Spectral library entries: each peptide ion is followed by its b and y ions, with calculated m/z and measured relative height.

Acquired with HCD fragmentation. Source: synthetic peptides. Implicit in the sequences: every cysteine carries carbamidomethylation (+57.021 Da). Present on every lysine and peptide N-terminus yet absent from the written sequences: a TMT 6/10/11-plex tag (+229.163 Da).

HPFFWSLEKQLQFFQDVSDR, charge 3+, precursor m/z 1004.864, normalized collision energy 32
175.1190	339	y1
290.1459	17	y2
367.2291	999	b1
377.1779	51	y3
476.2463	372	y4
591.2733	34	y5
611.3503	51	b3
719.3318	34	y6
758.4187	51	b4
815.9609	34	b9^2
866.4003	51	y7
870.4675	85	y12^2
879.9902	51	b10^2
934.9888	34	y13^2
936.5323	34	b11^2
944.4980	34	b5
991.5309	34	y14^2
1000.5615	68	b12^2
1013.4687	68	y8
1035.0469	34	y15^2
1074.0957	17	b13^2
1128.0865	34	y16^2
1141.5272	51	y9
1254.6113	51	y10
1269.1727	34	b16^2
1273.6567	17	b8
1275.1549	17	y18^2
1323.6813	254	y19^2
1382.6699	17	y11
1419.7365	17	b19^2

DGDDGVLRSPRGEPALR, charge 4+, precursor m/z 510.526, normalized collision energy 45
175.1190	999	y1
228.6501	120	y4^2
288.2030	100	y2
345.1971	310	b1
359.2401	160	y3
402.2186	190	b2
417.9142	20	y11^3
448.2591	150	y8^2
456.2929	849	y4
466.5827	40	b11^3
469.9442	420	y13^3
485.5898	30	b12^3
491.7751	180	y9^2
508.2865	140	y14^3
517.2455	769	b3
528.6040	150	b13^3
529.2774	120	b8^2
560.9550	30	b14^3
565.6359	80	y16^3
569.8256	20	y10^2
572.7935	40	b9^2
584.6340	60	b15^3
585.3355	60	y5
621.3198	40	b10^2
626.3677	60	y11^2
632.2725	599	b4
642.3569	230	y6
689.2939	549	b5
788.3624	110	b6
840.9288	30	b14^2

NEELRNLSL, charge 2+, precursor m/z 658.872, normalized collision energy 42
132.1019	70	y1
219.1339	140	y2
332.2180	10	y3
344.2131	200	b1
422.7480	20	y7^2
436.2454	240	b5^2
446.2609	30	y4
473.2557	340	b2
493.2668	130	b6^2
549.8089	50	b7^2
593.3249	60	b8^2
602.2983	999	b3
715.3824	190	b4
844.4887	80	y7
871.4835	10	b5
973.5313	40	y8

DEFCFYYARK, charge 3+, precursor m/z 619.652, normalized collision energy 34
266.6920	74	y2^2
302.2106	106	y3^2
345.1971	680	b1
376.2757	999	y1
383.7423	149	y4^2
465.2740	149	y5^2
474.2397	553	b2
538.8082	159	y6^2
603.4139	74	y3
618.8235	149	y7^2
621.3082	617	b3
692.3577	489	y8^2
741.3397	234	b9^2
756.8790	850	y9^2
766.4773	96	y4
781.3388	712	b4
928.4072	648	b5
1076.6090	64	y6
1091.4706	298	b6
1236.6396	53	y7
1254.5339	53	b7

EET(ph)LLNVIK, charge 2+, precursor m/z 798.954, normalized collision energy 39
359.2128	999	b1
376.2757	539	y1
488.2554	190	b2
489.3598	230	y2
588.4282	90	y3
815.5552	80	y5
895.4376	30	b5
928.6393	80	y6
1009.4805	10	b6

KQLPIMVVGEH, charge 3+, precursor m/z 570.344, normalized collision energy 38
156.0768	999	y1
285.1194	30	y2
294.2177	50	b1^2
342.1408	100	y3
358.2470	170	b2^2
414.7890	300	b3^2
441.2092	40	y4
463.3154	100	b4^2
519.8574	509	b5^2
540.2776	10	y5
585.3777	649	b6^2
587.4281	30	b1
634.9119	280	b7^2
684.4461	40	b8^2
712.9568	40	b9^2
715.4867	40	b2
828.5707	60	b3
881.4550	10	y8
1038.7075	20	b5
1169.7480	30	b6

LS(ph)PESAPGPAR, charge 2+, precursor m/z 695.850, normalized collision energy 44
175.1190	999	y1
246.1561	30	y2
343.2088	130	y3
343.2543	659	b1
400.2303	90	y4
497.2831	649	y5
510.2526	50	b2
568.3202	200	y6
655.3522	599	y7
736.3480	30	b4
784.3948	60	y8
881.4476	609	y9

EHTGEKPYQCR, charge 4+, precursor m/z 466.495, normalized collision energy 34
175.1190	170	y1
248.6395	519	b2^2
299.1633	300	b3^2
327.6741	200	b4^2
335.1496	100	y2
359.2128	789	b1
360.8656	20	y6^3
362.1658	400	y5^2
380.8853	290	b6^3
392.1954	280	b5^2
413.2362	40	b7^3
463.2082	270	y3
467.5907	30	b8^3
496.2717	689	b2
510.2769	30	b9^3
540.7947	440	y6^2
563.6204	110	b10^3
570.8243	280	b6^2
597.3194	40	b3
605.3160	240	y7^2
626.2715	350	y4
633.8267	999	y8^2
654.3409	50	b4
684.3506	420	y9^2
700.8824	30	b8^2
723.3243	989	y5
783.3834	50	b5

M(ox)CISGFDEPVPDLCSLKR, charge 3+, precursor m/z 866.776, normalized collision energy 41
175.1190	460	y1
323.2341	40	y3^2
366.7501	70	y4^2
377.2056	130	b1
446.7654	50	y5^2
503.3075	999	y6^2
532.3768	90	y2
537.2363	230	b2
609.3473	779	y8^2
645.4609	60	y3
650.3203	140	b3
707.4079	230	y10^2
732.4929	90	y4
737.3524	150	b4
771.9292	40	y11^2
794.3738	210	b5
892.5236	90	y5
941.4422	50	b6
1005.6077	410	y6
1056.4691	110	b7
1120.6346	60	y7
1185.5117	60	b8
1217.6874	729	y8
1316.7557	60	y9
1413.8086	100	y10

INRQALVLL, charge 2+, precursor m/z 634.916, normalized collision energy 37
132.1019	40	y1
245.1860	190	y2
343.2543	40	b1
344.2544	10	y3
371.2321	60	b4^2
406.7506	220	b5^2
457.2972	20	b2
463.2927	729	b6^2
463.7927	270	y8^2
512.8269	999	b7^2
569.3689	539	b8^2
613.3983	40	b3
741.4569	10	b4
812.4940	50	b5
925.5781	150	b6
926.5782	120	y8
1024.6465	160	b7
1137.7306	20	b8